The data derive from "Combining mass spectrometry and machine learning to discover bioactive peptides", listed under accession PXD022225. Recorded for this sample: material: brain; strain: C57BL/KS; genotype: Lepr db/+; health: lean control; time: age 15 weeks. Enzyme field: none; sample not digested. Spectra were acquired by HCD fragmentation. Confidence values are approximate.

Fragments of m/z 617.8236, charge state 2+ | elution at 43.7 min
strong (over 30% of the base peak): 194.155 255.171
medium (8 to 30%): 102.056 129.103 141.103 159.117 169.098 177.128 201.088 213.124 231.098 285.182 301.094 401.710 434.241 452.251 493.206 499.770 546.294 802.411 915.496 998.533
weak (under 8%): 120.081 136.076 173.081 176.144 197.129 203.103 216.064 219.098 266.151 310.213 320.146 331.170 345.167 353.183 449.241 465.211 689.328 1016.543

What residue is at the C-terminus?
Alanine, A.

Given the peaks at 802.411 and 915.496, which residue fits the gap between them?
It works out to 113.085, which fits leucine or isoleucine (L/I) (residue mass 113.084).

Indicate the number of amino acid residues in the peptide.
Residues: 11.

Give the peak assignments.
219.098  y2
320.146  y3
493.206  b4
689.328  b6
345.167  b6(2+)
802.411  b7
401.710  b7(2+)
915.496  b8
1016.543  b9
201.088  y2-H2O
998.533  b9-H2O
499.770  b9-H2O(2+)
465.211  a4
310.213  internal PVL
102.056  immonium E

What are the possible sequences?
PEEHPVLLTEA
Match confidence: highly likely, 95%
Lower-ranked matches: nothing close